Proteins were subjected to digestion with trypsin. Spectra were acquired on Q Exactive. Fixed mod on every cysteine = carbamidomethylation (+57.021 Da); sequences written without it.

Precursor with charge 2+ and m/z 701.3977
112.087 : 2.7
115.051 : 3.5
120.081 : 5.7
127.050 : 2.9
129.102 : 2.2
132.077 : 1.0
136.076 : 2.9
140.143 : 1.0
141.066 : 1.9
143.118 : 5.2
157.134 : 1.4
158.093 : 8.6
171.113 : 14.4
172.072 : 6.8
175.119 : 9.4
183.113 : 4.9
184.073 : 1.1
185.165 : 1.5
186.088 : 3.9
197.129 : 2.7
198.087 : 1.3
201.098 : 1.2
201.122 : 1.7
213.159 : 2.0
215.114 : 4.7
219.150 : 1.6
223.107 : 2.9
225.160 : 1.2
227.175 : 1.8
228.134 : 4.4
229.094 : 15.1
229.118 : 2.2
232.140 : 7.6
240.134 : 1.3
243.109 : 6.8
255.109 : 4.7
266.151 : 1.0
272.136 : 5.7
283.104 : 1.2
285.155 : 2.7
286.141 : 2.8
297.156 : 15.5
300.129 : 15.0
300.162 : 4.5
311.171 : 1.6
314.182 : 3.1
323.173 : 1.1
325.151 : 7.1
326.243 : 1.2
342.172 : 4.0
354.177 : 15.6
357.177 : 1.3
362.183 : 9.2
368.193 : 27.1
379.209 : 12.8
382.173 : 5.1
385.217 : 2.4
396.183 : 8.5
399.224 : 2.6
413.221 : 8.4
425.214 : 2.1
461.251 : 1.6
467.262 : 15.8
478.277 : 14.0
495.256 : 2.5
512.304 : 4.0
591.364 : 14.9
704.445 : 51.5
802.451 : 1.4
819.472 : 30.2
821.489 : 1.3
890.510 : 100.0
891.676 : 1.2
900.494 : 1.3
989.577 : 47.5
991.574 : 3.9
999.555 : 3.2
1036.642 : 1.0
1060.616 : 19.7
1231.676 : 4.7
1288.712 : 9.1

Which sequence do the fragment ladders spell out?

Neutral precursor mass: 1400.781 Da, from m/z 701.3977 at charge 2+.

Reading from the C-terminal end, the y series starts at water plus a proton (19.018):
y1 175.119: +156.101 = R
y2 232.140: +57.021 = G
y3 379.209: +147.069 = F
y4 478.277: +99.068 = V
y5 591.364: +113.087 = L/I
y6 704.445: +113.081 = L/I
y7 819.472: +115.027 = D
y8 890.510: +71.038 = A
y9 989.577: +99.067 = V
y10 1060.616: +71.039 = A
y12 1231.676: +171.060 = tentatively G + N, order unknown
y13 1288.712: +57.036 = G
Remaining mass between the last y ion and MH+: 113.08 = L/I

b ladder as read from the N-terminus, with a proton (1.007) as the base:
b2 171.113: +170.106 = tentatively A + V, or G + L/I, order unknown
b3 228.134: +57.021 = G

The complement of y 1060.616 lies 114.05 from b 228.134: N

Result: LGGNAVADIIVFGR, 1400.778 Da (calculated). Telling L from I takes more than these masses.

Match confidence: 99%
Peak annotations: 175.119 is y1, 232.140 is y2, 379.209 is y3, 478.277 is y4, 591.364 is y5, 704.445 is y6, 819.472 is y7, 890.510 is y8, 989.577 is y9, 1060.616 is y10, 1231.676 is y12, 1288.712 is y13, 171.113 is b2, 228.134 is b3, 158.093 is y1-NH3, 215.114 is y2-NH3, 362.183 is y3-NH3, 461.251 is y4-NH3, 802.451 is y7-NH3, 325.151 is b4-NH3, 495.256 is b6-NH3, 143.118 is a2, 115.051 is internal-GG, 172.072 is internal-GN, 185.165 is internal-IV-CO, 186.088 is internal-NA, 201.122 is internal-DI-CO, 213.159 is internal-IV, 227.175 is internal-II, 229.094 is internal-GGN, 229.118 is internal-DI, 243.109 is internal-GNA, 285.155 is internal-NAV, 286.141 is internal-VAD, 300.129 is internal-GGNA, 326.243 is internal-IIV, 357.177 is internal-AVAD, 399.224 is internal-VADI, 112.087 is immonium R-NH3, 120.081 is immonium F